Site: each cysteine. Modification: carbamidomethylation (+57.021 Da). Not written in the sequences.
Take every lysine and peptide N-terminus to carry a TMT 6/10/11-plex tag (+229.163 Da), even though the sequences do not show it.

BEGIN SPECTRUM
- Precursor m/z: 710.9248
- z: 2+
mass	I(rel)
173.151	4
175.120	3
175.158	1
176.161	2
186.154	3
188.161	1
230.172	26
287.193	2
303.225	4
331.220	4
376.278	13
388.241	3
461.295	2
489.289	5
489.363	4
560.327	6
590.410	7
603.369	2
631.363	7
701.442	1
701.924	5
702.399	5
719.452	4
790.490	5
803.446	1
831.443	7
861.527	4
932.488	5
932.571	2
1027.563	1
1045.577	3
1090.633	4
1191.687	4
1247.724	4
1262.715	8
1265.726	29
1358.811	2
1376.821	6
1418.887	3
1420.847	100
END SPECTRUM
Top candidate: TGTAAAETLK (confidence 0.99)
Theoretical neutral mass: 1419.8339 Da; Precursor error: +0.8 ppm; Backbone bonds with an ion: 9 of 9; Measured neutral mass: 1419.835 Da; Stretches of unproven order: none
Annotated peaks:
* 376.278 = y1
* 489.363 = y2
* 590.410 = y3
* 719.452 = y4
* 790.490 = y5
* 861.527 = y6
* 932.571 = y7
* 1090.633 = y9
* 331.220 = b1
* 388.241 = b2
* 489.289 = b3
* 560.327 = b4
* 631.363 = b5
* 702.399 = b6
* 831.443 = b7
* 932.488 = b8
* 1045.577 = b9
* 701.442 = y4-H2O
* 1027.563 = b9-H2O
* 303.225 = a1
* 461.295 = a3
* 603.369 = a5
* 803.446 = a7
* 701.924 = prec-H2O^2
* 1420.847 = prec
* 230.172 = whole tag

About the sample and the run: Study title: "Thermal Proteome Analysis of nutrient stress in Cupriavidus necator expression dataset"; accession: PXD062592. Origin (species): Cupriavidus necator H16. Conditions of this sample: strain: H16; material: cells. For digestion, trypsin was used. The experiment used Q Exactive as its mass spectrometer. Charge deconvolution was applied to those fragments whose charge was readable.